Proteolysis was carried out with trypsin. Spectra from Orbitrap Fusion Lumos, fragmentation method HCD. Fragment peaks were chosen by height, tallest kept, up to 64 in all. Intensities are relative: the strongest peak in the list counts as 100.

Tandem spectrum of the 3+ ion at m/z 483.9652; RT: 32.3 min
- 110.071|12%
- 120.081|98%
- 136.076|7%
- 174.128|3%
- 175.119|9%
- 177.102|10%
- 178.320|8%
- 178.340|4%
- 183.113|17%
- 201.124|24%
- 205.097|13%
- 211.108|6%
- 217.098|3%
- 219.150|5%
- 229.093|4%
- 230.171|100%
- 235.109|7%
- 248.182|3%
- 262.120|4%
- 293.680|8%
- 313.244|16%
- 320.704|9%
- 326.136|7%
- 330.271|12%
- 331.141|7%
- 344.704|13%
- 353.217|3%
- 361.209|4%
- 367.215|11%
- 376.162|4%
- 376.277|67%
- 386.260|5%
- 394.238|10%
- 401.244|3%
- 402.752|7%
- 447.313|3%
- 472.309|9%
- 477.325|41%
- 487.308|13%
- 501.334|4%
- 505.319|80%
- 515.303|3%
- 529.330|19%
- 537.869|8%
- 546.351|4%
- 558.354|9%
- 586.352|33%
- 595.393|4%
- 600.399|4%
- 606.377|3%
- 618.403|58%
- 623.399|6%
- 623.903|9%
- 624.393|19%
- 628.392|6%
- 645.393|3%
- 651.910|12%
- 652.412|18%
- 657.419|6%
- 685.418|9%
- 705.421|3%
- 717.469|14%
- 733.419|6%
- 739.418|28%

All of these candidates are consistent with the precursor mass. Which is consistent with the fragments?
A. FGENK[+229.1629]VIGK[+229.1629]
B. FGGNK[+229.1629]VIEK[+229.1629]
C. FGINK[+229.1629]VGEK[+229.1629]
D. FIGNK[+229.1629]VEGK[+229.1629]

B - FGGNK[+229.1629]VIEK[+229.1629]. The number of matched b and y ions is 4 for A, 12 for B, 5 for C and 2 for D.

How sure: 99%
Interpreted peaks: 376.277 y1 | 505.319 y2 | 618.403 y3 | 717.469 y4 | 537.869 y5(2+) | 623.399 y7(2+) | 651.910 y8(2+) | 205.097 b2 | 262.120 b3 | 376.162 b4 | 733.419 b5 | 367.215 b5(2+) | 487.308 y2-H2O | 600.399 y3-H2O | 177.102 a2 | 705.421 a5 | 229.093 int(GGN) | 472.309 int(NK[+229.1629]) | 529.330 int(GNK[+229.1629]) | 586.352 int(GGNK[+229.1629]) | 120.081 Imm-F | 230.171 whole tag | 623.903 y7(2+) 13C | 652.412 y8(2+) 13C